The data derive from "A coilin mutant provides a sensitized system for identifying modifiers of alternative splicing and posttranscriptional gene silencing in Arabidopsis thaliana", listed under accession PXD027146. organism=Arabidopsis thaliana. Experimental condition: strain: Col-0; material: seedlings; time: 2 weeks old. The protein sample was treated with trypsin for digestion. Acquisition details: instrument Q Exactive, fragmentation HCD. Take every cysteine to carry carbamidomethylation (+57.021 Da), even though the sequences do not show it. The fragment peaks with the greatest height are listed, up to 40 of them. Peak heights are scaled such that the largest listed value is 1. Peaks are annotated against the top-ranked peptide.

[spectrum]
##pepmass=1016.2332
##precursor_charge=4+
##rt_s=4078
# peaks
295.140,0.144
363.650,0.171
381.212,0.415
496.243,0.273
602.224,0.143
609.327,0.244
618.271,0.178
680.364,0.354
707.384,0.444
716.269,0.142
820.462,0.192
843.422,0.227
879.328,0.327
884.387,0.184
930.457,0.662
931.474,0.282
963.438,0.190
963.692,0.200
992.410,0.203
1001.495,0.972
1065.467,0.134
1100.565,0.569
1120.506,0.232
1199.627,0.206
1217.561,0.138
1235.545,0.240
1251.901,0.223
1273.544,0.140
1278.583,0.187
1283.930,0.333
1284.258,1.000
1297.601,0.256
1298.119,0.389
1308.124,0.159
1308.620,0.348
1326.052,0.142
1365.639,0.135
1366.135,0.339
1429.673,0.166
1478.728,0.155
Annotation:
m/z 381.212: y3
m/z 496.243: y4
m/z 609.327: y5
m/z 680.364: y6
m/z 843.422: y7
m/z 930.457: y8
m/z 1001.495: y9
m/z 1100.565: y10
m/z 1199.627: y11
m/z 1308.620: y23++
m/z 1365.639: y24++
m/z 1429.673: y25++
m/z 1283.930: y33+++
m/z 1366.135: b23-NH3++
m/z 602.224: int PSQCE
m/z 716.269: int PSQCEN
m/z 1284.258: y33+++ iso1
Proposed sequence: VIPSQCENYIKNYIN(+0.98)GGQFDKDYDVVASYAIDYAK
Assignment confidence: 0.55
Close rivals: VIPSQCENYIKN(+0.98)YINGGQFDKDYDVVASYAIDYAK (prob. 0.20)
The site of the modification is ambiguous.